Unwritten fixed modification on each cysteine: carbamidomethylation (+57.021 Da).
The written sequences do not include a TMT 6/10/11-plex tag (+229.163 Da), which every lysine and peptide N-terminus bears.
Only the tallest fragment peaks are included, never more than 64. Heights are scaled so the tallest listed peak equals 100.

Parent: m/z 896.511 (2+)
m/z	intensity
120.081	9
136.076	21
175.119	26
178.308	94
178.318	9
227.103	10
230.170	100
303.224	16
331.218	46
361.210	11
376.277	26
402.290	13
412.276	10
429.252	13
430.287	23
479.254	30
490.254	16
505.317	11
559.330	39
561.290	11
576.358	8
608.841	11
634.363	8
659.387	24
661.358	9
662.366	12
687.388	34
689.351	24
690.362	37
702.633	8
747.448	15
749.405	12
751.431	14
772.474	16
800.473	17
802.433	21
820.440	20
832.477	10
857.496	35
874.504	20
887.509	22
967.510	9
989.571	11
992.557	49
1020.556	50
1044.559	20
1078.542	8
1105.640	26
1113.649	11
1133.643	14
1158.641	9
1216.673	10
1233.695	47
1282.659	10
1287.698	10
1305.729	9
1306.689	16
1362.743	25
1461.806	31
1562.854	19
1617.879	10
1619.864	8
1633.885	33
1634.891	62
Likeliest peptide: TVEQLGYITALAQR [firm, 99%]
PTMs: only the fixed ones | Chemical formula: C77[13C]4H135N20[15N]O24 | Calculated mass: 1791.0093 Da | Share of listed intensity explained: 51% | Backbone bonds with an ion: 10 of 13 | Stretches of unproven order: T9-A10, L11-Q13
Labelled peaks:
tag ion	230.170
b7	1020.556
y9	992.557
y11	1233.695
b1	331.218
b3	559.330
b6	857.496
b4	687.388
y13	1461.806
y1	175.119
y10	1105.640
y12	1362.743
y6	659.387
b2	430.287
p-H2O^2	887.509
imm Y	136.076
b5	800.473
a1	303.224
y7	772.474
b8	1133.643
a2	402.290
y11-NH3^2	608.841
b9-H2O	1216.673
b2-H2O	412.276
b10	1305.729
Another precursor seems to contribute: MEAQILELEEK, 2+, precursor 896.00. Ions: y1 376.277, b2 490.254, y2 505.317, b3 561.290, y3 634.363, b4 689.351, y4 747.448, b5 802.433, y6 989.571, b7 1044.559

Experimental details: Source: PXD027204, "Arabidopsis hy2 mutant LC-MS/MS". The sample originates from Arabidopsis thaliana. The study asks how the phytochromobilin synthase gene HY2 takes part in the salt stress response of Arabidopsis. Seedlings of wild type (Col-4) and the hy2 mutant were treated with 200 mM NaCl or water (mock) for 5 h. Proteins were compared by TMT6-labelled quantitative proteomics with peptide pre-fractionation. Recorded for this sample: strain: Col-4; material: seedlings; genotype: wild type; medium: half-strength Murashige and Skoog, 1% sucrose, agar; fraction: 5. Digestion enzyme: trypsin. The spectra come from Orbitrap Fusion Lumos, and fragmentation was by HCD.